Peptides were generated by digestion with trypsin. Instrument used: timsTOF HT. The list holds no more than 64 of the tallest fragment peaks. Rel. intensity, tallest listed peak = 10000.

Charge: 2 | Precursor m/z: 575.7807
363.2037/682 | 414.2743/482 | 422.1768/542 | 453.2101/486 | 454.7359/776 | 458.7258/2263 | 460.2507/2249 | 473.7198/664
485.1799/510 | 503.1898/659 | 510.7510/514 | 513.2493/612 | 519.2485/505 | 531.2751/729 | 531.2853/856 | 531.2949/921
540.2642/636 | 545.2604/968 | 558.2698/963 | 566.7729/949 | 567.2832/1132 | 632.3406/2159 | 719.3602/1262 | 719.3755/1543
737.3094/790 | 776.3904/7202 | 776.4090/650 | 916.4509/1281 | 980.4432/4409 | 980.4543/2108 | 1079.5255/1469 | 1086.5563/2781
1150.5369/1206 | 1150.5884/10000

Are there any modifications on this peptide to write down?
Yes. What should be reported: oxidation on M4.

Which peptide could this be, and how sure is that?
#1 AVGM(+15.99)GSTAPTSR	99%

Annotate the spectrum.
363.2037 -> y3 | 453.2101 -> y9-H2O++ | 460.2507 -> y4 | 531.2853 -> y5 | 540.2642 -> y11++ | 566.7729 -> precursor-H2O++ | 632.3406 -> y6 | 719.3755 -> y7 | 776.3904 -> y8 | 916.4509 -> y10-CH4SO | 980.4432 -> y10 | 1079.5255 -> y11

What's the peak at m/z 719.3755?
You are looking at y7 at m/z 719.3755, which corresponds to the last 7 residues (STAPTSR), charge 1+.

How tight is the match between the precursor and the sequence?
Using the theoretical m/z of 575.7797, one obtains an error of +1.8 ppm.

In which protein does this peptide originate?
Internal (Core) protein (A0A6M4B765, Pseudomonas phage), residues 425 to 436.